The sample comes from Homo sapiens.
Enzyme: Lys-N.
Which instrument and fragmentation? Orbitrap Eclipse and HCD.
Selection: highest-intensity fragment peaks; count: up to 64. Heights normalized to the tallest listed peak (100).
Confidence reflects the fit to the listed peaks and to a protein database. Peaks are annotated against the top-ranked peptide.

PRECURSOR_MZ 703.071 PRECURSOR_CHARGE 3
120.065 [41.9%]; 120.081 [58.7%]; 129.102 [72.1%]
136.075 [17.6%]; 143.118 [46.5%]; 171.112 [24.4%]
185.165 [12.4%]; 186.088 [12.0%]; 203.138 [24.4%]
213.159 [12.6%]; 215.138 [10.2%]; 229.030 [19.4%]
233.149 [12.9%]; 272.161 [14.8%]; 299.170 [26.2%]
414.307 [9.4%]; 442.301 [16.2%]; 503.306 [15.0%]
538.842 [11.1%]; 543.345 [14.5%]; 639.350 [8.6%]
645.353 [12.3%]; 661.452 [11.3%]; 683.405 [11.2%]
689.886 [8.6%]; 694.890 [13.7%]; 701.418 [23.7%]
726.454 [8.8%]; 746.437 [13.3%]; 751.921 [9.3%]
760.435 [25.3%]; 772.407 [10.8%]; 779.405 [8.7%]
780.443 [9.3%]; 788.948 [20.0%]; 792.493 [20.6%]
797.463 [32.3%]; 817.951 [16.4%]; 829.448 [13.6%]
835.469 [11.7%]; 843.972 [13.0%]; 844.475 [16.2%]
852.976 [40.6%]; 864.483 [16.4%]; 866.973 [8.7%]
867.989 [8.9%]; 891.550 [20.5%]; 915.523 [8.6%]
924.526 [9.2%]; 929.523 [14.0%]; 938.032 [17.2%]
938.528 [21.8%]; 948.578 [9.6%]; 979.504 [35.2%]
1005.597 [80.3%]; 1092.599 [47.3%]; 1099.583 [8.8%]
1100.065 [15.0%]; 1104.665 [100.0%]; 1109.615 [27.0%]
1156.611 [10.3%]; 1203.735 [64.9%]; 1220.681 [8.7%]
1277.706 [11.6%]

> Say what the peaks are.
y1 +T	120.065
y2 +I	233.149
b4	442.301
b5 +T	543.345
b7 +GT	701.418
b8 +Y	864.483
b9 +D	979.504
b10 +L	1092.599
b11 +K	1220.681
b14^2 +SVL	760.435
b15^2 +G	788.948
b16^2 +Q	852.976
b18^2 +LG	938.032
y2-H2O	215.138
y3-H2O	272.161
b7-H2O	683.405
b12-H2O^2	645.353
b13-H2O^2	694.890
b14-NH3^2	751.921
b15-NH3^2	780.443
b16-H2O^2	843.972
b16-NH3^2	844.475
b18-NH3^2	929.523
a4	414.307
internal LGQ	299.170
imm Y	136.075
b18^2 isotope	938.528

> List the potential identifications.
KLSITGTYDLKSVLGQLGIT
Reliability: 99%

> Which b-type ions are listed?
b4, b5, b7, b8, b9, b10, b11, b14, b15, b16 and b18.

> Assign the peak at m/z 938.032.
At m/z 938.032 the ion is b18^2, which denotes the first 18 residues (KLSITGTYDLKSVLGQLG), charge 2+.